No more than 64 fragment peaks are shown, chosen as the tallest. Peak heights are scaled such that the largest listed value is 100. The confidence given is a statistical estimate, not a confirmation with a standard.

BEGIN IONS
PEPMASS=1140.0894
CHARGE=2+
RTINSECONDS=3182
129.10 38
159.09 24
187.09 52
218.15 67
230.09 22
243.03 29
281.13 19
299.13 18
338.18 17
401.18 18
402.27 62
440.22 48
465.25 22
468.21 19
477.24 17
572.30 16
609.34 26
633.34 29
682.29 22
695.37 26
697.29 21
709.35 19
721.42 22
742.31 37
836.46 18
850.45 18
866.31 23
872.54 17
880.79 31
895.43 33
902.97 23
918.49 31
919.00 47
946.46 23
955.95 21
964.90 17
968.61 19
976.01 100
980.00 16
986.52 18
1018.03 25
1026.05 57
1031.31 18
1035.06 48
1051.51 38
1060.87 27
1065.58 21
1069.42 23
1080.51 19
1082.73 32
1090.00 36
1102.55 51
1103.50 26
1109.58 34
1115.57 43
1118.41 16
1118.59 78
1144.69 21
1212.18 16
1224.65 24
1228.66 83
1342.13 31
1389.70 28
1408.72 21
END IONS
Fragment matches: y2 = 218.15; y4 = 402.27; y9 = 986.52; y10 = 1115.57; y11 = 1228.66; y17++ = 918.49; y18++ = 976.01; b1 = 230.09; b6 = 742.31; b9 = 1051.51; int(PNS) = 299.13; immonium W = 159.09; y17++ isotope = 919.00
Candidates:
* (carb)-WVDPNSPVLLEDPVLC(cam)ALAK (35%)
Measured neutral mass: 2278.164 Da

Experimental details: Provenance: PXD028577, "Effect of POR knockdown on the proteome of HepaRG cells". Origin (species): Homo sapiens. The sample: strain: HepaRG; material: differentiated HepaRG cells. The digesting enzyme was trypsin. Spectrometer: 6550 iFunnel Q-TOF LC/MS.